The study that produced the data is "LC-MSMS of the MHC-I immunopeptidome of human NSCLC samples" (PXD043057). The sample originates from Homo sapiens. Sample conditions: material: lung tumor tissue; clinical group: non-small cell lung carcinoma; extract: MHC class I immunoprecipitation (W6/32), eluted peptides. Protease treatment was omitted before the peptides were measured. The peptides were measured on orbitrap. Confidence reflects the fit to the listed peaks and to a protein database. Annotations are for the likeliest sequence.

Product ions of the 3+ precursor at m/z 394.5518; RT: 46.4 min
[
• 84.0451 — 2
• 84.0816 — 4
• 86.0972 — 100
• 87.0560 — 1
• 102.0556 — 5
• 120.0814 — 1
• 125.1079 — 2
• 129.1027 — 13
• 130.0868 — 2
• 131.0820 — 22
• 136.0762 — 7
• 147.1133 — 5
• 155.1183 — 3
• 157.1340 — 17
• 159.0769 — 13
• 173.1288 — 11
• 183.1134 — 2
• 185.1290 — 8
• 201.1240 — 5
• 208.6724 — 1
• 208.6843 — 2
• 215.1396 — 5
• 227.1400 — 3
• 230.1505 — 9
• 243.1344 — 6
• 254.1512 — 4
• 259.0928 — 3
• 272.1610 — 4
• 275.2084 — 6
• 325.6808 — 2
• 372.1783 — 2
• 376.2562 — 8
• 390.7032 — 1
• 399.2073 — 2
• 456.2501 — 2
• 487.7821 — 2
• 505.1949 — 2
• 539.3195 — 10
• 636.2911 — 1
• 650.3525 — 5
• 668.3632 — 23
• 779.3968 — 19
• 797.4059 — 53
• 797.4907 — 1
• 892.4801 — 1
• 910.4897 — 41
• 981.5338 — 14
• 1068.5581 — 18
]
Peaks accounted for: 147.1133: y1 | 275.2084: y2 | 376.2562: y3 | 539.3195: y4 | 668.3632: y5 | 797.4059: y6 | 399.2073: y6^2+ | 910.4897: y7 | 981.5338: y8 | 1068.5581: y9 | 201.1240: b2 | 272.1610: b3 | 129.1027: y1-H2O | 130.0868: y1-NH3 | 650.3525: y5-H2O | 325.6808: y5-H2O^2+ | 779.3968: y6-H2O | 892.4801: y7-H2O | 183.1134: b2-H2O | 254.1512: b3-H2O | 173.1288: a2 | 131.0820: int. SA-CO | 157.1340: int. AL-CO | 159.0769: int. SA | 185.1290: int. AL | 215.1396: int. LE-CO | 230.1505: int. TK | 243.1344: int. LE | 259.0928: int. EE | 372.1783: int. LEE | 84.0451: imm E-H2O | 84.0816: imm K-NH3 | 86.0972: imm L/I | 102.0556: imm E | 136.0762: imm Y
Likeliest peptide: LSALEEYTKK 0.99
Modified residues: none | Chemical formula: C53H88N12O18 | Precursor mass error: -0.3 ppm | Share of listed intensity explained: 95% | Cleavages seen: 9 of 9 | Taxon: Homo sapiens | Measured neutral mass: 1180.634 Da | Residues whose order the peaks leave open: none